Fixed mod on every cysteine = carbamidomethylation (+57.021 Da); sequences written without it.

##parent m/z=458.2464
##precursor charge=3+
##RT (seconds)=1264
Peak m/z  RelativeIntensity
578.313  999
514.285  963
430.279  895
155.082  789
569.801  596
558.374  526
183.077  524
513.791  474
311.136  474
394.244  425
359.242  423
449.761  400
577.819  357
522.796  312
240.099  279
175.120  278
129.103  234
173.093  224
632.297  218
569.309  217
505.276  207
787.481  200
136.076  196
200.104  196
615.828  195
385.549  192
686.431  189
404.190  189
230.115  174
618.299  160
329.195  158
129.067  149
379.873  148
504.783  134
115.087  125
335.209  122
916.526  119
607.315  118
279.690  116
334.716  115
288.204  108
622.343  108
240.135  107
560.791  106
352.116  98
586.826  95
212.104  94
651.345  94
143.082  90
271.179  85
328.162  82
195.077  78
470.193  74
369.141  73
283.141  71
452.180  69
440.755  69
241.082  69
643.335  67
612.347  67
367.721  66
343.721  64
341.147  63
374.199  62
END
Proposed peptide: EAQQETQKAALR
Conf.: very strong
PTMs: none; Theoretical neutral mass: 1371.7106 Da; Precursor error: +4.9 ppm; Share of listed intensity explained: 63%; Cleavages seen: 11 of 11; Source protein: SH3 domain-binding protein 5-like (SH3BP5L, Q7L8J4); Protein positions: 125-136; Stretches of unproven order: none
Annotated peaks: int AA-CO (115.087), int AA (143.082), a2 (173.093), y1 (175.120), b2-H2O (183.077), int AQ (200.104), int TQ-H2O (212.104), int TQ (230.115), y2-NH3 (271.179), y5^2+ (279.690), y2 (288.204), b3-H2O (311.136), int AQQ (328.162), y6-NH3^2+ (335.209), y6^2+ (343.721), y3 (359.242), y7^2+ (394.244), y4 (430.279), y8-H2O^2+ (449.761), y9-H2O^2+ (513.791), y9-NH3^2+ (514.285), y9^2+ (522.796), y5 (558.374), y10-H2O^2+ (577.819), y10-NH3^2+ (578.313), y10^2+ (586.826), y11^2+ (622.343), y6 (686.431), y7 (787.481), y8 (916.526)

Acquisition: organism=Homo sapiens. Proteolytic enzyme: trypsin. Fragmentation technique: HCD.